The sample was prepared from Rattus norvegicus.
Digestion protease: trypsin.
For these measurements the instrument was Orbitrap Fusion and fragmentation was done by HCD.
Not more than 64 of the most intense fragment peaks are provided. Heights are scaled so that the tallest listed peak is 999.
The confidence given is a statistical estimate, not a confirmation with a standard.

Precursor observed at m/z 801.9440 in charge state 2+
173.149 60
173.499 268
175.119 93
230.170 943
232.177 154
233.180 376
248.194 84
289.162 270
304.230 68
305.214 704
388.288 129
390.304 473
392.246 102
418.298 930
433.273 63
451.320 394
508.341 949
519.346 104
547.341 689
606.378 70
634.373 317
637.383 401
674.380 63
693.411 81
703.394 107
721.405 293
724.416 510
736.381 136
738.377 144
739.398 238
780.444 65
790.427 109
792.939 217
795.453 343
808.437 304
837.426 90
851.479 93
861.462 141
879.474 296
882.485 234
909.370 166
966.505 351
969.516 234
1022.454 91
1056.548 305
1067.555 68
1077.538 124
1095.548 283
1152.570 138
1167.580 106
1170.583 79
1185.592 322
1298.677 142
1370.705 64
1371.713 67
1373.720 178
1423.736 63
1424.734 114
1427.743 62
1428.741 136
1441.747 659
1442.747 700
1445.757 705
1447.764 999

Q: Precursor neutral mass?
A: Neutral mass = 2 × (m/z − 1.00728) = 1601.873 Da.

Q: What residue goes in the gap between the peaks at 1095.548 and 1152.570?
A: The two peaks differ by 57.022; this matches glycine (G), residue mass 57.021.

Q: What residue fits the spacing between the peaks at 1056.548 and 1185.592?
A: Gap of 129.044 observed, consistent with residue mass 129.043 for glutamate (E).

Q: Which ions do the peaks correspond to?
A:
- 508.341: y2
- 418.298: b1
- 305.214: tag ion
- 547.341: b2
- 724.416: y4
- 390.304: a1
- 637.383: y3
- 451.320: y1
- 966.505: b7
- 795.453: y5
- 1185.592: y9
- 634.373: b3
- 1056.548: y8
- 808.437: b5
- 879.474: b6
- 721.405: b4
- 1095.548: b8
- 882.485: y6
- 969.516: y7
- 792.939: precursor-18^2
- 861.462: b6-18
- 1152.570: b9
- 1077.538: b8-18
- 790.427: b5-18
- 703.394: b4-18
- 1167.580: y9-18
- 519.346: a2
- 851.479: a6
- 693.411: a4
- 606.378: a3
- 1067.555: a8
- 780.444: a5

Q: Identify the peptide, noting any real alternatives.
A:
#1 [+304.2071]-LESSSASEGK[+304.2071] [confident, 99%]

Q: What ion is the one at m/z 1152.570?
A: The ion b9 accounts for m/z 1152.570: the first 9 residues (LESSSASEG), charge 1+.

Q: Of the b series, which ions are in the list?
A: b1, b2, b3, b4, b5, b6, b7, b8 and b9.

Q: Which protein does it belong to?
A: Caskin-1 (Caskin1, Q8VHK2), residues 465 to 474.

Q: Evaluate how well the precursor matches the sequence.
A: We calculate m/z 801.9452, so the error is -1.4 ppm.